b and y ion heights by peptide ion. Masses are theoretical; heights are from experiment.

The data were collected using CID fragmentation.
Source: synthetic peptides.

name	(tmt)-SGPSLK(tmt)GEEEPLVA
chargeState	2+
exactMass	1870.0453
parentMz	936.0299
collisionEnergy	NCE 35
| m/z | intensità | assegnazione |
| ----- | ----- | ----- |
| 317.202 | 1 | b(1) |
| 374.224 | 1 | b(2) |
| 399.260 | 2 | y(4) |
| 543.340 | 2 | b(7)++ |
| 558.308 | 1 | b(4) |
| 607.861 | 9 | b(8)++ |
| 671.393 | 3 | b(5) |
| 672.382 | 24 | b(9)++ |
| 736.904 | 72 | b(10)++ |
| 785.430 | 31 | b(11)++ |
| 841.972 | 100 | b(12)++ |
| 843.409 | 2 | y(8) |
| 891.506 | 92 | b(13)++ |
| 1028.651 | 4 | b(6) |
| 1200.667 | 2 | y(9) |
| 1214.714 | 2 | b(8) |
| 1343.757 | 3 | b(9) |
| 1472.800 | 10 | b(10) |
| 1497.836 | 1 | y(12) |
| 1554.858 | 2 | y(13) |

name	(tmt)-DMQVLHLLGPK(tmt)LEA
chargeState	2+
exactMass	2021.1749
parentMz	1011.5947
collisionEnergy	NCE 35
| m/z | intensità | assegnazione |
| ----- | ----- | ----- |
| 345.197 | 9 | b(1) |
| 476.238 | 7 | b(2) |
| 603.874 | 3 | y(9)++ |
| 604.296 | 38 | b(3) |
| 689.440 | 3 | y(4) |
| 703.365 | 49 | b(4) |
| 786.492 | 38 | y(5) |
| 816.449 | 63 | b(5) |
| 839.500 | 17 | y(13)++ |
| 843.514 | 100 | y(6) |
| 846.008 | 29 | b(11)++ |
| 902.550 | 17 | b(12)++ |
| 953.508 | 69 | b(6) |
| 956.598 | 65 | y(7) |
| 967.071 | 73 | b(13)++ |
| 1066.592 | 53 | b(7) |
| 1069.682 | 44 | y(8) |
| 1179.676 | 51 | b(8) |
| 1206.741 | 53 | y(9) |
| 1236.697 | 19 | b(9) |
| 1319.825 | 27 | y(10) |
| 1418.893 | 9 | y(11) |
| 1546.952 | 3 | y(12) |
| 1677.992 | 7 | y(13) |

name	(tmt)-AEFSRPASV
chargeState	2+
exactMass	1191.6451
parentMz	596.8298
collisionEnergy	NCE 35
| m/z | intensità | assegnazione |
| ----- | ----- | ----- |
| 205.118 | 9 | y(2) |
| 276.155 | 1 | y(3) |
| 301.207 | 28 | b(1) |
| 308.674 | 1 | y(6)++ |
| 373.208 | 30 | y(4) |
| 410.729 | 100 | b(5)++ |
| 430.250 | 73 | b(2) |
| 446.730 | 1 | y(8)++ |
| 459.256 | 5 | b(6)++ |
| 494.774 | 34 | b(7)++ |
| 529.309 | 27 | y(5) |
| 538.290 | 73 | b(8)++ |
| 577.318 | 37 | b(3) |
| 616.341 | 15 | y(6) |
| 664.350 | 36 | b(4) |
| 763.410 | 66 | y(7) |
| 820.451 | 27 | b(5) |
| 892.452 | 37 | y(8) |
| 988.541 | 1 | b(7) |

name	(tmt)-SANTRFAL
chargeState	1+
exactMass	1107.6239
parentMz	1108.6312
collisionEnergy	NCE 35
| m/z | intensità | assegnazione |
| ----- | ----- | ----- |
| 317.202 | 6 | b(1) |
| 388.239 | 16 | b(2) |
| 502.282 | 42 | b(3) |
| 506.309 | 11 | y(4) |
| 603.330 | 36 | b(4) |
| 607.356 | 19 | y(5) |
| 721.399 | 14 | y(6) |
| 759.431 | 100 | b(5) |
| 792.436 | 23 | y(7) |
| 906.500 | 38 | b(6) |
| 977.537 | 78 | b(7) |

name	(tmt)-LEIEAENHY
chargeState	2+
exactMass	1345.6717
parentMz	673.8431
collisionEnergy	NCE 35
| m/z | intensità | assegnazione |
| ----- | ----- | ----- |
| 319.140 | 16 | y(2) |
| 343.254 | 4 | b(1) |
| 433.183 | 13 | y(3) |
| 472.297 | 14 | b(2) |
| 583.306 | 88 | b(8)++ |
| 585.381 | 11 | b(3) |
| 633.263 | 19 | y(5) |
| 714.424 | 37 | b(4) |
| 762.305 | 2 | y(6) |
| 785.461 | 19 | b(5) |
| 875.389 | 7 | y(7) |
| 914.503 | 60 | b(6) |
| 1004.432 | 4 | y(8) |
| 1028.546 | 100 | b(7) |

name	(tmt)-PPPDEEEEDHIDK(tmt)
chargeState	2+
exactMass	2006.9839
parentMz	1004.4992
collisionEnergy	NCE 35
| m/z | intensità | assegnazione |
| ----- | ----- | ----- |
| 376.276 | 46 | y(1) |
| 491.303 | 11 | y(2) |
| 557.783 | 2 | y(7)++ |
| 604.387 | 12 | y(3) |
| 622.304 | 2 | y(8)++ |
| 636.355 | 78 | b(4) |
| 686.825 | 1 | y(9)++ |
| 702.809 | 12 | b(10)++ |
| 741.446 | 94 | y(4) |
| 744.339 | 6 | y(10)++ |
| 759.352 | 2 | b(11)++ |
| 765.398 | 12 | b(5) |
| 792.865 | 3 | y(11)++ |
| 816.865 | 9 | b(12)++ |
| 841.391 | 10 | y(12)++ |
| 856.473 | 17 | y(5) |
| 894.441 | 14 | b(6) |
| 985.515 | 64 | y(6) |
| 1023.483 | 9 | b(7) |
| 1114.558 | 10 | y(7) |
| 1152.526 | 12 | b(8) |
| 1243.600 | 9 | y(8) |
| 1267.553 | 100 | b(9) |
| 1372.643 | 55 | y(9) |
| 1404.612 | 14 | b(10) |
| 1487.670 | 4 | y(10) |
| 1517.696 | 7 | b(11) |
| 1584.723 | 7 | y(11) |
| 1632.723 | 52 | b(12) |
| 1681.775 | 26 | y(12) |

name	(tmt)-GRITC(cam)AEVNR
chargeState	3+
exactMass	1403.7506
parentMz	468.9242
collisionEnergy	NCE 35
| m/z | intensità | assegnazione |
| ----- | ----- | ----- |
| 175.119 | 29 | y(1) |
| 194.619 | 2 | y(3)++ |
| 222.150 | 11 | b(2)++ |
| 259.140 | 1 | y(4)++ |
| 278.692 | 2 | b(3)++ |
| 287.192 | 3 | b(1) |
| 289.162 | 7 | y(2) |
| 294.659 | 1 | y(5)++ |
| 329.216 | 6 | b(4)++ |
| 374.674 | 4 | y(6)++ |
| 388.230 | 46 | y(3) |
| 409.231 | 12 | b(5)++ |
| 425.198 | 5 | y(7)++ |
| 443.293 | 5 | b(2) |
| 444.750 | 18 | b(6)++ |
| 481.740 | 2 | y(8)++ |
| 509.271 | 100 | b(7)++ |
| 517.273 | 31 | y(4) |
| 556.377 | 1 | b(3) |
| 558.805 | 58 | b(8)++ |
| 559.790 | 6 | y(9)++ |
| 588.310 | 54 | y(5) |
| 615.827 | 97 | b(9)++ |
| 657.424 | 2 | b(4) |
| 748.341 | 16 | y(6) |
| 849.388 | 7 | y(7) |
| 962.472 | 3 | y(8) |
| 1017.535 | 4 | b(7) |

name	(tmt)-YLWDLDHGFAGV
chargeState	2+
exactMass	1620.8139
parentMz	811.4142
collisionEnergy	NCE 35
| m/z | intensità | assegnazione |
| ----- | ----- | ----- |
| 393.213 | 7 | y(4) |
| 450.235 | 2 | y(5) |
| 506.318 | 9 | b(2) |
| 586.801 | 14 | b(7)++ |
| 587.294 | 19 | y(6) |
| 615.311 | 77 | b(8)++ |
| 688.845 | 87 | b(9)++ |
| 692.397 | 6 | b(3) |
| 702.321 | 4 | y(7) |
| 724.364 | 100 | b(10)++ |
| 752.875 | 52 | b(11)++ |
| 815.405 | 5 | y(8) |
| 920.508 | 7 | b(5) |
| 930.432 | 2 | y(9) |
| 1035.535 | 35 | b(6) |
| 1116.511 | 3 | y(10) |
| 1172.594 | 13 | b(7) |
| 1229.595 | 4 | y(11) |

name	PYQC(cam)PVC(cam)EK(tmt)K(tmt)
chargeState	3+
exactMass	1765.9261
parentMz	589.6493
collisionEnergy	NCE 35
| m/z | intensità | assegnazione |
| ----- | ----- | ----- |
| 261.123 | 8 | b(2) |
| 367.270 | 5 | y(2)++ |
| 376.276 | 9 | y(1) |
| 389.182 | 13 | b(3) |
| 431.792 | 5 | y(3)++ |
| 511.807 | 15 | y(4)++ |
| 549.213 | 16 | b(4) |
| 561.341 | 15 | y(5)++ |
| 609.868 | 100 | y(6)++ |
| 646.265 | 2 | b(5) |
| 689.883 | 64 | y(7)++ |
| 696.336 | 4 | b(9)++ |
| 733.534 | 3 | y(2) |
| 745.334 | 23 | b(6) |
| 753.912 | 47 | y(8)++ |
| 835.444 | 13 | y(9)++ |
| 1022.607 | 1 | y(4) |
| 1034.407 | 1 | b(8) |